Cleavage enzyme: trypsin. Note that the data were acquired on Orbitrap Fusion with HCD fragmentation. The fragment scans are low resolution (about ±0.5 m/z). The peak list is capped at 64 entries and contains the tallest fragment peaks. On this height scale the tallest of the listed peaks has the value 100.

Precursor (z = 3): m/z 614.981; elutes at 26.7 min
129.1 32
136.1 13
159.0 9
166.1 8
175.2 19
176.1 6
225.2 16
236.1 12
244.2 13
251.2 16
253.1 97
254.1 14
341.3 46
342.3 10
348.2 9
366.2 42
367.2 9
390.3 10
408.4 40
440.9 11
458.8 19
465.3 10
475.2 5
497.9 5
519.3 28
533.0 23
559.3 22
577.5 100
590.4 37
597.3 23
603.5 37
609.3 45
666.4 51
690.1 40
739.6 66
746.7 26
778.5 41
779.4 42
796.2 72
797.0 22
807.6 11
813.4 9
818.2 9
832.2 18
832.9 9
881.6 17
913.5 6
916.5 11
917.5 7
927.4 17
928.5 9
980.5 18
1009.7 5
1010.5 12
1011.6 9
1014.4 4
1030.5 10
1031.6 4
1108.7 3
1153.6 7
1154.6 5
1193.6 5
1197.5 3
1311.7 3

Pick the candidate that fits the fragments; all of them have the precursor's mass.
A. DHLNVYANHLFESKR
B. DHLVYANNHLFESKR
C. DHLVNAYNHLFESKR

C.

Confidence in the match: 99%
Annotation:
* 175.2 = y1
* 390.3 = y3
* 519.3 = y4
* 666.4 = y5
* 779.4 = y6
* 916.5 = y7
* 458.8 = y7++
* 1030.5 = y8
* 1193.6 = y9
* 597.3 = y9++
* 690.1 = y11++
* 739.6 = y12++
* 796.2 = y13++
* 253.1 = b2
* 366.2 = b3
* 465.3 = b4
* 813.4 = b7
* 927.4 = b8
* 533.0 = b9++
* 348.2 = b3-H2O
* 225.2 = a2
* 609.3 = precursor-H2O+++
* 136.1 = immonium Y
* 367.2 = b3 13C
* 917.5 = y7 13C
* 928.5 = b8 13C
* 1031.6 = y8 13C